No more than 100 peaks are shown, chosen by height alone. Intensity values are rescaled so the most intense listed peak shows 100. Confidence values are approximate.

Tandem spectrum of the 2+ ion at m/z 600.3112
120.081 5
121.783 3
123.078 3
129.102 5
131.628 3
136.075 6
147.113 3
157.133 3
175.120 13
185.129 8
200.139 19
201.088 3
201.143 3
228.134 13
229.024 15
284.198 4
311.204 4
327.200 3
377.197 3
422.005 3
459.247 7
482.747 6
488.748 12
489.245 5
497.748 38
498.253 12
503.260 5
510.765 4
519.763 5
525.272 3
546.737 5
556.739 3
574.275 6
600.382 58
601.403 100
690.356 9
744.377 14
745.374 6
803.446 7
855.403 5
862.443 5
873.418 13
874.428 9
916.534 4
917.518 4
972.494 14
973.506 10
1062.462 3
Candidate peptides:
1) NLVEGLDFHR - high
Calculated monoisotopic mass: 1198.6095 Da; Precursor mass error: -1.4 ppm; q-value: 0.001; Observed mass: 1198.608 Da; Cleavage: one end was not made by the enzyme
Identified fragments: [(120.08, "imm F"), (175.12, "y1"), (200.14, "a2"), (201.14, "a2 M+1"), (228.13, "b2"), (327.20, "b3"), (459.25, "y3"), (574.28, "y4"), (744.38, "y6"), (745.37, "y6 M+1"), (855.40, "y7-H2O"), (873.42, "y7"), (874.43, "y7 M+1"), (972.49, "y8"), (973.51, "y8 M+1")]

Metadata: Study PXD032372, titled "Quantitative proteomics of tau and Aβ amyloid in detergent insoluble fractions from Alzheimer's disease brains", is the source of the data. Organism: Homo sapiens. Protease: trypsin. Mass spectrometer Orbitrap Eclipse, fragmentation HCD.